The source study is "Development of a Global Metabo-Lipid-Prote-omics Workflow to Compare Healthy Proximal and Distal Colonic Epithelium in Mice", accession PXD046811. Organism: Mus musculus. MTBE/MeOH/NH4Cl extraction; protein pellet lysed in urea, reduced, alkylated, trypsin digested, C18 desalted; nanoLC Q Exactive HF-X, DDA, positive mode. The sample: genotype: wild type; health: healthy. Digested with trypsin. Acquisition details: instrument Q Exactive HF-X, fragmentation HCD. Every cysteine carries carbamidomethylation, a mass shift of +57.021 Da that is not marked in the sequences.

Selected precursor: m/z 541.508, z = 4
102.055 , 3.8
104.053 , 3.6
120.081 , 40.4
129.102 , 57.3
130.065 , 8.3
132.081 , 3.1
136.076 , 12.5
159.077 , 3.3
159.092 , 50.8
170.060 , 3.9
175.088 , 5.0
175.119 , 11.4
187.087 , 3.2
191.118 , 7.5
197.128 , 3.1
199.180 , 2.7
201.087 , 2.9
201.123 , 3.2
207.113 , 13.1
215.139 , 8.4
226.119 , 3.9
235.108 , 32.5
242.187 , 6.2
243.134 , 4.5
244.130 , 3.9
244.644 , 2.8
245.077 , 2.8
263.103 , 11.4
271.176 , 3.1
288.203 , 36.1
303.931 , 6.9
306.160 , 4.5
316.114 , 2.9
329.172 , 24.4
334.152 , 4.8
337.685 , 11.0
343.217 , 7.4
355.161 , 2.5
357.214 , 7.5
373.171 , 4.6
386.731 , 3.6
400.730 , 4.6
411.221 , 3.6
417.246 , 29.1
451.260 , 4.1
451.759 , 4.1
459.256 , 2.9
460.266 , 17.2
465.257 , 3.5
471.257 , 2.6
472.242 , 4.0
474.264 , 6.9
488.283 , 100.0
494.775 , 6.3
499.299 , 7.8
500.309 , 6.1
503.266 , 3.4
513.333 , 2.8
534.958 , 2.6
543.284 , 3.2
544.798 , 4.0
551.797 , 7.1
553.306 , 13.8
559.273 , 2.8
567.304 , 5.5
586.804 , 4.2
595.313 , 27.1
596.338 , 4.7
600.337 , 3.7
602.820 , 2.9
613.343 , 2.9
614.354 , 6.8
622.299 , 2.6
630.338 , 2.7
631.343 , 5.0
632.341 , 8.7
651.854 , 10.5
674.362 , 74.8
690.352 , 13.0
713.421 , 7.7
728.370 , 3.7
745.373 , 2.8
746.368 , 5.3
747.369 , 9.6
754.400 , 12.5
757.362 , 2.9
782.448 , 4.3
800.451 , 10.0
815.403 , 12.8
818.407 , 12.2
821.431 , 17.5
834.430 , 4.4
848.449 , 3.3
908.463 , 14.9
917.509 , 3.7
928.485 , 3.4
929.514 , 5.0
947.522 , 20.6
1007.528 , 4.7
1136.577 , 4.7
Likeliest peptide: AFTHTAQYDEAISDYFRK [fairly confident]
Modified residues: none
Formula: C98H139N25O31
Monoisotopic mass: 2162.0069 Da
Cleavages seen: 6 of 17
From protein: Bifunctional purine biosynthesis protein ATIC (Atic, Q9CWJ9)
Position in protein: 178-195
Taxon: Mus musculus
What each peak is:
- 613.343: y4
- 728.370: y5
- 815.403: y6
- 928.485: y7
- 622.299: y10^2
- 757.362: b7
- 129.102: y1-18
- 191.118: a2
- 102.055: imm E
- 120.081: imm F
- 136.076: imm Y
Probable co-eluting peptide: LKDKEVSFWAELR/3 at m/z 540.97, with y1 175.119, b2 242.187, y2 288.203, b3 357.214, y3 417.246, y4 488.283, y5 674.362, b6 713.421, b7 800.451, y6 821.431, y7 908.463, b8 947.522, y8 1007.528, y9 1136.577